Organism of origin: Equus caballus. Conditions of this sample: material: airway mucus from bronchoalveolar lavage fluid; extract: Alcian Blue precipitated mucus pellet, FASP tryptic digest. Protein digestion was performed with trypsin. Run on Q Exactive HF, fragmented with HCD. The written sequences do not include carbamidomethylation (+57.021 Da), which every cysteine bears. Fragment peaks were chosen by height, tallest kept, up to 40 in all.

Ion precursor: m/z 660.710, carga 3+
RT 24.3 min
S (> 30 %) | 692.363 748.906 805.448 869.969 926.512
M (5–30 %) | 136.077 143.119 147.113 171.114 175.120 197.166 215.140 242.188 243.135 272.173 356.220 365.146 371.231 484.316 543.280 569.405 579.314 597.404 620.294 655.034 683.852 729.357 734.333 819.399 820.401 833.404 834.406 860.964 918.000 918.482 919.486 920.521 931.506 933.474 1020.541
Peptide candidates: {"KLELLPEHTQLSYRPR": 0.99}
PTMs: none
Calculated monoisotopic mass: 1979.0952 Da
Explained intensity: 73%
Cleavages seen: 8 of 15
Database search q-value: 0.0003
Ion assignments: 136.077 immonium Y, 175.120 y1, 215.140 internal-LE-28, 242.188 b2, 243.135 internal-LE, 272.173 y2, 356.220 internal-LEL, 371.231 b3, 484.316 b4, 569.405 a5, 579.314 y9^2+, 597.404 b5, 655.034 prec-17^3+, 683.852 y11-17^2+, 692.363 y11^2+, 748.906 y12^2+, 805.448 y13^2+, 860.964 y14-18^2+, 869.969 y14^2+, 918.000 y15-17^2+, 926.512 y15^2+